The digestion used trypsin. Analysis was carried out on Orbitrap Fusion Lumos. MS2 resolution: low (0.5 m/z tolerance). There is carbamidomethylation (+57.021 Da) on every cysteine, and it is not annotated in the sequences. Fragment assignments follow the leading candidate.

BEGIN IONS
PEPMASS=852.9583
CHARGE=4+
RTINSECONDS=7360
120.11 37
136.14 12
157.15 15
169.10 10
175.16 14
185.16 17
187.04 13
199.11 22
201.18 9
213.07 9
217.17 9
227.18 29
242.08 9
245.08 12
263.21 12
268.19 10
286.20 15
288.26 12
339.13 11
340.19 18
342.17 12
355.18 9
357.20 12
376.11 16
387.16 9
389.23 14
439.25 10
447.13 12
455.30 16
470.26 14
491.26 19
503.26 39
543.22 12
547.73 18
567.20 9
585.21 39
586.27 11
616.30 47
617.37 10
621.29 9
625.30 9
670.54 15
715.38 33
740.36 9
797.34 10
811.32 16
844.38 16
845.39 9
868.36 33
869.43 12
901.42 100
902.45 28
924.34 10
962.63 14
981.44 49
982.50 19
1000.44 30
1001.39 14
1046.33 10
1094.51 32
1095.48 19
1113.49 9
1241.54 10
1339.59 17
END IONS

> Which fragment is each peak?
175.16 = y1, 389.23 = y3, 503.26 = y4, 616.30 = y5, 715.38 = y6, 844.38 = y7, 901.42 = y8, 1000.44 = y9, 1113.49 = y10, 962.63 = y18²⁺, 387.16 = b4, 543.22 = b5, 868.36 = b8, 981.44 = b9, 491.26 = b9²⁺, 1094.51 = b10, 547.73 = b10²⁺, 1241.54 = b11, 621.29 = b11²⁺, 1339.59 = y12 or b12-NH3, 120.11 = F immonium, 617.37 = y5 iso1, 845.39 = y7 iso1, 869.43 = b8 iso1, 902.45 = y8 iso1, 1001.39 = y9 iso1, 1095.48 = b10 iso1

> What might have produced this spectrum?
ALAMRPEVILFDEPTSALDPELVGEVLNTIR [99%]

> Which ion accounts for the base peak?
Peak m/z 901.42 -> y8: the last 8 residues (GEVLNTIR), charge 1+.

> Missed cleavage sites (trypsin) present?
No missed sites.

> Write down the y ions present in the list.
y1, y3, y4, y5, y6, y7, y8, y9, y10 and y18.